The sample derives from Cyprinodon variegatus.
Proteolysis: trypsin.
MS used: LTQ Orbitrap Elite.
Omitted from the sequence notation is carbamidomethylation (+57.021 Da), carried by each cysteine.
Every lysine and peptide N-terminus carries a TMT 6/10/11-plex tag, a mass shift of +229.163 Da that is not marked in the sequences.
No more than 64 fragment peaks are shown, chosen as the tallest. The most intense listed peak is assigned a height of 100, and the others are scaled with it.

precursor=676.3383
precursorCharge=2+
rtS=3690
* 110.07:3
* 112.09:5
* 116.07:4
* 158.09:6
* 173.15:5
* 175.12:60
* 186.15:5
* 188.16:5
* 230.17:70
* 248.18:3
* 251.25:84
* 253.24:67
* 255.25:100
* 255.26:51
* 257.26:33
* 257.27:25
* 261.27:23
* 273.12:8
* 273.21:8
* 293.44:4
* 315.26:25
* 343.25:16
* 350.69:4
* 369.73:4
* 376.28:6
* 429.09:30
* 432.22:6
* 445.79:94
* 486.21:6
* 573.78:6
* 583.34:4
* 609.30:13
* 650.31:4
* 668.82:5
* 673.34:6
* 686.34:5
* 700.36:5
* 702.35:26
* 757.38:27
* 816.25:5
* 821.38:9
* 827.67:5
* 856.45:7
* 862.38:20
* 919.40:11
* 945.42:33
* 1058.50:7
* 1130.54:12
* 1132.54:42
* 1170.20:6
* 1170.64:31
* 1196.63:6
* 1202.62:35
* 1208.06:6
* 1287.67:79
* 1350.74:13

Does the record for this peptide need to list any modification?
Yes, oxidation on M2.

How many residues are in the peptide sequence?
The peptide is 11 residues long.

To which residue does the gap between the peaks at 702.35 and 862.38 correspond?
The gap is 160.03, which matches cysteine (C) with carbamidomethylation, residue mass 160.03.

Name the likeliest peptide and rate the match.
LM[Oxidation]CGGGVAADR [confident]

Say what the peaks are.
y1 = 175.12; y4 = 432.22; y8 = 702.35; y9 = 862.38; b1 = 343.25; b6 = 821.38; y1-NH3 = 158.09; y2-NH3 = 273.12; y10-CH4SO = 945.42; b5-CH4SO = 700.36; b6-CH4SO = 757.38; b7-CH4SO = 856.45; a1 = 315.26; Imm-R-NH3 = 112.09; whole tag = 230.17

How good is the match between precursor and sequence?
Theoretical m/z 676.3366; mass error +2.5 ppm.

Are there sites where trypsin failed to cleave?
Zero missed sites.

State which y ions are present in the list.
y1, y4, y8 and y9.

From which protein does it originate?
aldehyde dehydrogenase (NAD(+)) (A0A3Q2D3U8), residues 384 to 394.